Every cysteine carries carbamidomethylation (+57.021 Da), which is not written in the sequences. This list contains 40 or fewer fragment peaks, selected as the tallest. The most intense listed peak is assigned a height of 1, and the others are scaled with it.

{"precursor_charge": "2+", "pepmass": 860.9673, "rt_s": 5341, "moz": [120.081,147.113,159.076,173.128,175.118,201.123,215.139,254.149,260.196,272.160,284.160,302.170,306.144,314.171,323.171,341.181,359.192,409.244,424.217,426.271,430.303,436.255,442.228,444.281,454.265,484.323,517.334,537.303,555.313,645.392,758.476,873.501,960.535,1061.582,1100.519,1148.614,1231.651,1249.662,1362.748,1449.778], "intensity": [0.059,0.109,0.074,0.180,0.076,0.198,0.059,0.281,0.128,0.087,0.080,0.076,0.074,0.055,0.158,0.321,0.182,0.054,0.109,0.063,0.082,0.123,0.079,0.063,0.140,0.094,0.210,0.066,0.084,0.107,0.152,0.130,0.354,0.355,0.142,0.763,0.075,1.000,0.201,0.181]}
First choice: GTLSLTSTSDLQSGIIK (confidence 99%)
Elemental formula: C73H129N19O28
Calculated mass: 1719.9254 Da
Precursor error: -3.1 ppm
Bond coverage: 14 of 16
Peaks accounted for: 1249.662 = y12, 1148.614 = y11, 1061.582 = y10, 960.535 = y9, 341.181 = b4-H2O, 254.149 = b3-H2O, 517.334 = y5, 1362.748 = y13, 201.123 = internal LS, 359.192 = b4, 1449.778 = y14, 173.128 = internal LS-CO, 758.476 = y7, 454.265 = b5-H2O, 873.501 = y8, 260.196 = y2, 147.113 = y1, 645.392 = y6, 272.160 = b3, 555.313 = b6-H2O, 430.303 = y4, 284.160 = internal TLS-H2O, 302.170 = internal TLS, 1231.651 = y12-H2O, 159.076 = b2, 215.139 = internal TL

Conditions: The sample under study is from Homo sapiens. Experimental condition: extract: depleted plasma, basic reversed-phase peptide fraction; fraction: 7. Fragmentation mode: HCD.